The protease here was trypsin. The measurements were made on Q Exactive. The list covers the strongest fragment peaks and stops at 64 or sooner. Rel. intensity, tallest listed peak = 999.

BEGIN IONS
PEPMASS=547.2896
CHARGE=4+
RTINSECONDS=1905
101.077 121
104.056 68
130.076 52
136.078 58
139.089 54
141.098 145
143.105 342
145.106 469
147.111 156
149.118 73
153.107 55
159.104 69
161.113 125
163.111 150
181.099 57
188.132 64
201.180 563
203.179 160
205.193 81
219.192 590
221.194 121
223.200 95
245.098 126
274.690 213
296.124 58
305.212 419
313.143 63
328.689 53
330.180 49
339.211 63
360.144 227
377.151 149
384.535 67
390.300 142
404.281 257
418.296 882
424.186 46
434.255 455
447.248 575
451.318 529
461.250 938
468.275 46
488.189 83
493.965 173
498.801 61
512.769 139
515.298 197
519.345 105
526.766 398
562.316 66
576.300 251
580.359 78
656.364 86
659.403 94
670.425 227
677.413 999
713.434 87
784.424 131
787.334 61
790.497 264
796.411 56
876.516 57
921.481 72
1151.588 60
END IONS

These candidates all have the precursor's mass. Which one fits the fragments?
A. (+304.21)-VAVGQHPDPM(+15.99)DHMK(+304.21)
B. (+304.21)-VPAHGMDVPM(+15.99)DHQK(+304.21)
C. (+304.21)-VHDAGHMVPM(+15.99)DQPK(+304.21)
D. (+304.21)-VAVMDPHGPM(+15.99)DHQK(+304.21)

C
Matched b and y ions stand at 2 for A, 2 for B, 12 for C and 2 for D.

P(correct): 99%
Explained peaks: [(274.690, "y2(2+)"), (305.212, "tag ion"), (328.689, "b3(2+)"), (384.535, "b8(3+)"), (404.281, "b1"), (451.318, "y1"), (461.250, "b6(2+)"), (526.766, "b7(2+)"), (576.300, "b8(2+)"), (656.364, "b3"), (659.403, "y3-17"), (784.424, "b5"), (921.481, "b6"), (1151.588, "b8")]